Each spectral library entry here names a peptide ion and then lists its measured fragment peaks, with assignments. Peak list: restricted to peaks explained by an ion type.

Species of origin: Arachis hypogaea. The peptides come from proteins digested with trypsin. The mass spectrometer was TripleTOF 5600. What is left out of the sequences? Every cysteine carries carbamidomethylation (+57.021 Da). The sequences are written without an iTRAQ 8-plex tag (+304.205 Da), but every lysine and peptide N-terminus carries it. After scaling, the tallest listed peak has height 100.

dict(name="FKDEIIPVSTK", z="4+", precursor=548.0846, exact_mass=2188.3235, ions=[
    (284.159, 9, "internal PVS"),
    (451.315, 84, "y1"),
    (452.273, 24, "b1"),
    (552.359, 25, "y2"),
    (587.359, 9, "y8-NH3++"),
    (639.396, 73, "y3"),
    (738.476, 10, "y4"),
    (835.522, 25, "y5"),
    (884.569, 19, "b2"),
    (999.602, 100, "b3"),
    (1128.658, 8, "b4"),
    (1213.737, 23, "a5"),
    (1241.730, 97, "b5"),
    (1354.819, 35, "b6")
])
How sure: confident, 99%

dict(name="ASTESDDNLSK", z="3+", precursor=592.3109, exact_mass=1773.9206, ions=[
    (348.259, 9, "a1"),
    (376.250, 39, "b1"),
    (435.289, 12, "a2"),
    (451.320, 52, "y1"),
    (463.289, 11, "b2"),
    (538.349, 100, "y2"),
    (564.338, 11, "b3"),
    (651.427, 11, "y3"),
    (675.357, 12, "b4-H2O"),
    (693.358, 25, "b4"),
    (765.486, 13, "y4"),
    (780.413, 13, "b5"),
    (1010.465, 17, "b7"),
    (1096.508, 11, "a8"),
    (1106.501, 8, "b8-H2O"),
    (1107.486, 9, "b8-NH3"),
    (1124.502, 38, "b8"),
    (1237.591, 12, "b9")
])
How sure: confident, 99%